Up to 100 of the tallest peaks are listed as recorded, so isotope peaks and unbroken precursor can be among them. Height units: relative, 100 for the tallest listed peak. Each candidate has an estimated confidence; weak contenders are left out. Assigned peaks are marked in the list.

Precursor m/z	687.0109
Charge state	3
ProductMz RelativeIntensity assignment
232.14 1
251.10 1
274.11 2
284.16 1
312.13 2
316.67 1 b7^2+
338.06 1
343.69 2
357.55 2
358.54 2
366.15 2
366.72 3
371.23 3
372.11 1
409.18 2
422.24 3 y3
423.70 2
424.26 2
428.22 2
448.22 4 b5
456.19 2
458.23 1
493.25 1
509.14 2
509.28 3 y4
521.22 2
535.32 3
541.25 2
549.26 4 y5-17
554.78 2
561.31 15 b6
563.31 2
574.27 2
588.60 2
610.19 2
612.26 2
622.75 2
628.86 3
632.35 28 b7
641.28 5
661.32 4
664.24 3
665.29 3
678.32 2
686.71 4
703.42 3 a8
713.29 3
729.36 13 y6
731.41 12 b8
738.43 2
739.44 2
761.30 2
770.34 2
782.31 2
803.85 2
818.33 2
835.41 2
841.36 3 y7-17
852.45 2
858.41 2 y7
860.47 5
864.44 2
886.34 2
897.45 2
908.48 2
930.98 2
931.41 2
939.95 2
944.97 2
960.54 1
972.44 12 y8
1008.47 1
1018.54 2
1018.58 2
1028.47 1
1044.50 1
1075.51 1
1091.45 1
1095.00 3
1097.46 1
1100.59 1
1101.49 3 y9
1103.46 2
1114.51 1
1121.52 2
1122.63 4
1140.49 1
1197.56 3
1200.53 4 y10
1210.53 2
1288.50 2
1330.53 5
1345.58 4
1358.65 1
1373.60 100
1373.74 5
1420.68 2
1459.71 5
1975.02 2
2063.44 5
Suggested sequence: HGGPVIAVQVENEYGSFQK
Probability correct: 0.99
Next best: none
Elemental formula: C92H139N25O29 | Share of listed intensity explained: 28% | Bonds covered: 11 of 18 | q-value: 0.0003 | Protein: Beta-galactosidase-1-like protein 3 (Glb1l3, A2RSQ1) | Residues: 191-209 | Order not shown by the fragments: H1-V5, Y14-G15, F17-K19

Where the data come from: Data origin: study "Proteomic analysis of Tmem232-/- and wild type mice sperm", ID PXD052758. Derived from Mus musculus. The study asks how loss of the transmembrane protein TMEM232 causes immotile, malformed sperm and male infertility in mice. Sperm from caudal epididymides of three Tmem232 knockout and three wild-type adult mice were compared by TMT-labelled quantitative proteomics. Digestion was done with trypsin. The data come from timsTOF Pro. Fragment peaks have been charge-reduced to 1+ wherever their charge could be determined.